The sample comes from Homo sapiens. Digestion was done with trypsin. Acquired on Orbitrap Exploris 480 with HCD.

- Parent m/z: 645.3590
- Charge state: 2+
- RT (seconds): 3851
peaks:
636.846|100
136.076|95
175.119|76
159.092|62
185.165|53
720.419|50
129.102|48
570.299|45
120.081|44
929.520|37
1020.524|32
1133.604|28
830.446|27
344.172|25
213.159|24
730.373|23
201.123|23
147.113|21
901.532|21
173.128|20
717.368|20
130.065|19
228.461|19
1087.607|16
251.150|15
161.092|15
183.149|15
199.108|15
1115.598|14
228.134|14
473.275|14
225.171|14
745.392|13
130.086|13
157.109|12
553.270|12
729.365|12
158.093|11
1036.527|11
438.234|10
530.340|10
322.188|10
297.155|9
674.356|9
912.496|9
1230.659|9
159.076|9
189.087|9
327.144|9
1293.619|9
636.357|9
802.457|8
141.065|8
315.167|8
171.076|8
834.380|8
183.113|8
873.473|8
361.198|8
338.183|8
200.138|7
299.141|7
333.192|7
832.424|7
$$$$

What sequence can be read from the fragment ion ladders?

Precursor m/z = 645.3590, charge = 2+, neutral mass = 1288.703 Da.

y ions, from the C-terminus, starting at water plus a proton (19.018):
y1 175.119: +156.101 = R
y2 361.198: +186.079 = W
y ion 720.419: +359.221 = a stretch that the mass alone does not identify
y ion 1020.524: +300.105 = a gap that may be H + Y, or N + W (this step gives no order)
y ion 1133.604: +113.080 = L/I
Taking the last y ion from MH+ leaves 156.11 = R

b series (read from the N-terminus; start 1.007, a proton):
b ion 570.299: +569.292 = a stretch that the mass alone does not identify
b ion 717.368: +147.069 = F
b ion 830.446: +113.078 = L/I
b ion 929.520: +99.074 = V
b ion 1115.598: +186.078 = W
Remainder from the last b ion to MH+ minus water: 156.10 = R

So far the sequence reads RL[300.105 Da]FLVWR, with masses in place of the unread parts. Mass does not tell L from I, so L stands for either.

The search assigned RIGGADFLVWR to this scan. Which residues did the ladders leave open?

300.105 = GGAD (calculated 300.107)
Peptide mass: 1288.704 Da (calculated).

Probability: 0.99
Peak labels:
| m/z | ion |
|---|---|
| 120.08 | F immonium |
| 157.11 | y1-18 |
| 158.09 | y1-17 |
| 159.09 | W immonium |
| 175.12 | y1 |
| 185.17 | internal-LV-28 |
| 213.16 | internal-LV |
| 228.13 | internal-IGG |
| 344.17 | y2-17 |
| 361.20 | y2 |
| 553.27 | b6-17 |
| 570.30 | b6 |
| 636.36 | p-18(2+) |
| 636.85 | p-17(2+) |
| 717.37 | b7 |
| 720.42 | y5 |
| 802.46 | a8 |
| 830.45 | b8 |
| 912.50 | b9-17 |
| 929.52 | b9 |
| 1020.52 | y9 |
| 1087.61 | a10 |
| 1115.60 | b10 |
| 1133.60 | y10 |